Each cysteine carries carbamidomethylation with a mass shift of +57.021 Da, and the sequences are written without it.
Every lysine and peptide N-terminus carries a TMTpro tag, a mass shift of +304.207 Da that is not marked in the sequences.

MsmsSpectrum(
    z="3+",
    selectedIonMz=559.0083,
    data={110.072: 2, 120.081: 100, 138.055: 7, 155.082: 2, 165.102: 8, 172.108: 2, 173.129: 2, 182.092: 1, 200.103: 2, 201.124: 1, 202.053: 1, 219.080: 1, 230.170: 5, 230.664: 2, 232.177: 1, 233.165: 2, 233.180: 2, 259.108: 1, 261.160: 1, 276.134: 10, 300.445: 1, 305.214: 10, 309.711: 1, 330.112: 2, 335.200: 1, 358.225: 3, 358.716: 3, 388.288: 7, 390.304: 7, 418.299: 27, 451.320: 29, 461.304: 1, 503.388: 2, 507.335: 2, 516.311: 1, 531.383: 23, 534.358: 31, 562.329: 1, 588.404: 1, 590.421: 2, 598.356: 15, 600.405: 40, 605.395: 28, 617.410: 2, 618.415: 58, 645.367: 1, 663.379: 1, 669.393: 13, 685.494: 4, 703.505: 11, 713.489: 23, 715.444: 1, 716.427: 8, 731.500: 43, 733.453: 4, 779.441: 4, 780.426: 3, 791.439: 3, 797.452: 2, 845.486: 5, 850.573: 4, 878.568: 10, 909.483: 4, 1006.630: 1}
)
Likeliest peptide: LISLFQAM[Oxidation]K
Probability correct: 0.99
Chemical formula: C65[13C]14H133N13[15N]4O19S | Calculated monoisotopic mass: 1674.0035 Da | Mass error: -0.3 ppm | Share of listed intensity explained: 85% | Cleavages seen: 8 of 8 | Source protein: Plectin (PLEC, Q15149) | Protein's organism: Homo sapiens | Residues whose order the peaks leave open: none
Identified fragments: imm F = 120.081; internal-QA-CO = 172.108; internal-IS-CO = 173.129; internal-QA = 200.103; internal-IS = 201.124; internal-AM[Oxidation] = 219.080; internal-LF-CO = 233.165; internal-LF = 261.160; internal-FQ = 276.134; intact tag = 305.214; y3++ = 335.200; a1 = 390.304; b1 = 418.299; y1 = 451.320; a2 = 503.388; b2 = 531.383; y2-CH4SO = 534.358; a3 = 590.421; y2 = 598.356; b3-H2O = 600.405; y3-CH4SO = 605.395; b3 = 618.415; y3 = 669.393; a4 = 703.505; b4-H2O = 713.489; b4 = 731.500; y4-CH4SO = 733.453; y4-H2O = 779.441; y4-NH3 = 780.426; y4 = 797.452; a5 = 850.573; b5 = 878.568; b6 = 1006.630

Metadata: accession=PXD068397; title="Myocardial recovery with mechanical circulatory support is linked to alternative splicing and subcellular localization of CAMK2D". Derived from Homo sapiens. Proteolysis: trypsin. Acquired on Q Exactive HF-X. The software merged each recognised isotope cluster into one peak at charge 1.